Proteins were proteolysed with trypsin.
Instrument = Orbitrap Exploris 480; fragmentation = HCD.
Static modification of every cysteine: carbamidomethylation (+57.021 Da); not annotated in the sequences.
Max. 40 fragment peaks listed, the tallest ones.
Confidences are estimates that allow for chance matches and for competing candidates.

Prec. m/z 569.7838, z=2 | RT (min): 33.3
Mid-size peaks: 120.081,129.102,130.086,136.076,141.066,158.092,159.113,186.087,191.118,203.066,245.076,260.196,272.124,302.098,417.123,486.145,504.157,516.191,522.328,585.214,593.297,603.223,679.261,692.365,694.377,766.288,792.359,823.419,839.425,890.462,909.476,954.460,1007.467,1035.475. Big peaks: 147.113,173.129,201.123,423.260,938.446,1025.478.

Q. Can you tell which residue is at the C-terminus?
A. Lysine (K)

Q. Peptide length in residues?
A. 10 residues long.

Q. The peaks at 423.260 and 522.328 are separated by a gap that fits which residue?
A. The difference is 99.068, which corresponds to valine (V), residue mass 99.068.

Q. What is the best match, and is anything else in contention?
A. ISDEGDVYLK (99%)

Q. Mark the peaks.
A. 147.113 -> y1; 260.196 -> y2; 423.260 -> y3; 522.328 -> y4; 694.377 -> y6; 823.419 -> y7; 938.446 -> y8; 1025.478 -> y9; 201.123 -> b2; 129.102 -> y1-H2O; 130.086 -> y1-NH3; 1007.467 -> y9-H2O; 173.129 -> a2; 203.066 -> int SD; 245.076 -> int DE; 272.124 -> int GDV; 302.098 -> int DEG; 417.123 -> int DEGD; 136.076 -> immonium Y